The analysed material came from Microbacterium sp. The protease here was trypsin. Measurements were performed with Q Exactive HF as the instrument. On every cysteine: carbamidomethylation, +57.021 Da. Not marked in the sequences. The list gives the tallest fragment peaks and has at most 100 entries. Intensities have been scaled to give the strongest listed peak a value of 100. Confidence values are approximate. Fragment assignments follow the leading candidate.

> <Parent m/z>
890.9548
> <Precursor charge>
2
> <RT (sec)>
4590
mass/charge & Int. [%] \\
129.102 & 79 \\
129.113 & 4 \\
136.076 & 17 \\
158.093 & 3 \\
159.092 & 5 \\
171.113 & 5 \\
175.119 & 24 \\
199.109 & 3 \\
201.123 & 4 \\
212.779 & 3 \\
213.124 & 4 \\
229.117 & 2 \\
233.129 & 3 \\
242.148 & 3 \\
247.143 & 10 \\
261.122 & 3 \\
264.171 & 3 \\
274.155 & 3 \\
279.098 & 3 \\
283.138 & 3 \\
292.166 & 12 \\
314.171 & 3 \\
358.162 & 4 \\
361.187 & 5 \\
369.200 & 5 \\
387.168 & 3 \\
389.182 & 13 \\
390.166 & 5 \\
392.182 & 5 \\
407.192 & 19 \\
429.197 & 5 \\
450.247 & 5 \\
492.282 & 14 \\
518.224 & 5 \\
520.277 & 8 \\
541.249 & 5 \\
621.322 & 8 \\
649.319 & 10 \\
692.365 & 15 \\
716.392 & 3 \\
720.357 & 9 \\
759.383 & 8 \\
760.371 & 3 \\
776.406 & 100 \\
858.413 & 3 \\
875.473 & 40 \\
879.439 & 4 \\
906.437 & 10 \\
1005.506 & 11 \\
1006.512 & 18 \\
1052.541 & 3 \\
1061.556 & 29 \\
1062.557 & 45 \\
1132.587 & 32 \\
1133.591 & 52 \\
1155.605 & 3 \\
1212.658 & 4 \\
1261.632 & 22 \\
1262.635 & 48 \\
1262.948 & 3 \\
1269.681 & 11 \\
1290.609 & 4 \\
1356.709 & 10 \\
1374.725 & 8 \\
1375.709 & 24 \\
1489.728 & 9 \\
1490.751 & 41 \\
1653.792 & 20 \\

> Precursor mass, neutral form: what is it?
The neutral mass is 1779.895 Da, from (m/z − 1.00728) × 2.

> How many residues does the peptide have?
15 amino acid residues.

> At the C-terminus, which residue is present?
Arginine (R).

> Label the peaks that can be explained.
129.113 [immonium R], 136.076 [immonium Y], 158.093 [y1-NH3], 159.092 [immonium W], 171.113 [int. PT-CO], 175.119 [y1], 199.109 [int. PT], 201.123 [int. DI-CO], 229.117 [int. DI], 264.171 [a2], 274.155 [b2-H2O], 279.098 [int. YD], 292.166 [b2], 314.171 [int. IEA], 358.162 [int. DIE], 387.168 [int. EAW], 389.182 [b3-H2O], 390.166 [b3-NH3], 392.182 [int. YDI], 407.192 [b3], 429.197 [int. DIEA], 450.247 [y4], 492.282 [a4], 520.277 [b4], 621.322 [a5], 649.319 [b5], 692.365 [a6], 720.357 [b6], 759.383 [y7-NH3], 776.406 [y7], 875.473 [y8], 906.437 [b7], 1005.506 [b8], 1061.556 [y9], 1132.587 [y10], 1261.632 [y11], 1356.709 [y12-H2O], 1374.725 [y12]

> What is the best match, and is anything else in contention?
KYDIEAWVPTQGAFR
Conf.: 99%